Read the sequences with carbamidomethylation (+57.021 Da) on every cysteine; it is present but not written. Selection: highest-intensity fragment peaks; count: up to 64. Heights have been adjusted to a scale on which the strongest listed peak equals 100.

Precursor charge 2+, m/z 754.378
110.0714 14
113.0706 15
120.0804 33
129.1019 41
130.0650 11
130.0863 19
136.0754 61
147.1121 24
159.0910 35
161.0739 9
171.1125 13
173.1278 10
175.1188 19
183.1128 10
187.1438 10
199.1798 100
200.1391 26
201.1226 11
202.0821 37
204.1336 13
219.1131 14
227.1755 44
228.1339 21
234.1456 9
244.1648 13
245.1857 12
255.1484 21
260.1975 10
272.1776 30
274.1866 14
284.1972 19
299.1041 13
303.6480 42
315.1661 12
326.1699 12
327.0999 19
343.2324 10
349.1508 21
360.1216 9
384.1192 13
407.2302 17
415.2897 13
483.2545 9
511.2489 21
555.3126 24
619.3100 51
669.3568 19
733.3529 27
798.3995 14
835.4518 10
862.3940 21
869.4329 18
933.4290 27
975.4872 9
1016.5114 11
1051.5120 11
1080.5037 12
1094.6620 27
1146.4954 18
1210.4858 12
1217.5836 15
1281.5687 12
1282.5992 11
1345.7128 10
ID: ILSNFAENPDM[+15.9949]LK
How sure: 0.99
Modified residues: oxidation on M11 | Theoretical neutral mass: 1506.7388 Da | Explained intensity: 44% | Measured neutral mass: 1506.741 Da
Peaks accounted for:
- a(2), 199.1798
- y(5), 619.3100
- b(2), 227.1755
- y(1)-H2O, 129.1019
- F immonium, 120.0804
- y(8), 933.4290
- y(6), 733.3529
- y(1), 147.1121
- y(5)-CH4SO, 555.3126
- y(7), 862.3940
- internal SNF, 349.1508
- y(6)-CH4SO, 669.3568
- y(1)-NH3, 130.0863
- y(8)-CH4SO, 869.4329
- y(3), 407.2302
- y(7)-CH4SO, 798.3995
- internal LSN, 315.1661
- y(11), 1281.5687
- y(9), 1080.5037
- y(3)-CH4SO, 343.2324
- y(2), 260.1975
- internal PDM[+15.9949], 360.1216

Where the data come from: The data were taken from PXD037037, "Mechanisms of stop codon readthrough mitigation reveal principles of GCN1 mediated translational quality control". Species listed for the study: Caenorhabditis elegans and Homo sapiens. Cleaved with trypsin. Mass spectrometer: Q Exactive HF. Fragmentation method: HCD.